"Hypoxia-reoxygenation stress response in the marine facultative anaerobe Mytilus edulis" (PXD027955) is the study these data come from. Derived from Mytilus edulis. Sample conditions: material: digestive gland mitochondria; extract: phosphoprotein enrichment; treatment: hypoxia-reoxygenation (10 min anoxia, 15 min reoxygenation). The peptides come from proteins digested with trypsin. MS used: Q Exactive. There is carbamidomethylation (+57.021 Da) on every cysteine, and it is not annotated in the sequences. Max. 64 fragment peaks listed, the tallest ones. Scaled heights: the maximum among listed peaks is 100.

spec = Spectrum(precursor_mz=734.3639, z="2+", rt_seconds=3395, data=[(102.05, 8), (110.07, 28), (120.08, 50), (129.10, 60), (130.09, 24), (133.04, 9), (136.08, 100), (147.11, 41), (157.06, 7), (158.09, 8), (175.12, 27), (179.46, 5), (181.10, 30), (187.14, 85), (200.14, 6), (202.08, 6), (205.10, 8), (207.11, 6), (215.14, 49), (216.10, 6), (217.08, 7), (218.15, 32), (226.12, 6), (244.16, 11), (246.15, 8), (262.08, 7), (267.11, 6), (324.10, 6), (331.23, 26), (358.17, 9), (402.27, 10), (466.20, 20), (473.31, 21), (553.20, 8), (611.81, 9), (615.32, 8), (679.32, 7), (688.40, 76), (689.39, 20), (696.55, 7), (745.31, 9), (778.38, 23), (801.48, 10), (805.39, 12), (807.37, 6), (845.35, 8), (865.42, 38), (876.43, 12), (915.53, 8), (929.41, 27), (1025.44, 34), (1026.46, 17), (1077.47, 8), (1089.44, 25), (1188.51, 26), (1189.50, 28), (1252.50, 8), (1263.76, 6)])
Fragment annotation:
| m/z | ion |
|---|---|
| 147.11 | y_1+ +K |
| 218.15 | y_2+ +A |
| 331.23 | y_3+ +L |
| 402.27 | y_4+ +A |
| 473.31 | y_5+ +A |
| 688.40 | y_7+ +SQ |
| 801.48 | y_8+ +I |
| 915.53 | y_9+ +N |
| 205.10 | b_2+ +FG |
| 553.20 | b_5+ +SNM(ox) |
| 129.10 | y_1-H2O+ |
| 130.09 | y_1-NH3+ |
| 200.14 | y_2-H2O+ |
| 358.17 | int SQAA |
| 120.08 | immonium F |
First choice: FGSNM(ox)NISQAALAK
Estimated confidence: 99%
Mods: oxidation on M5; Elemental formula: C62H102N18O21S; Monoisotopic mass: 1466.7188 Da; Share of listed intensity explained: 33%; Bonds covered: 9 of 13; Source protein: Nicotinic receptor-associated protein 1,Protein BONZAI 1,Copine-E,Copine-5,Protein BONZAI 2,Copine-8,Copine-1,Copine-2,Copine-A,Copine-4,Copine-B,Cop ine-9,Copine-7,Copine-6,Copine-3 (MEDL_12388, A0A8S3QL98); Residues: 643-656; Taxon: Mytilus edulis; Order taken from the database: F1-G2, S3-M5, S8-Q9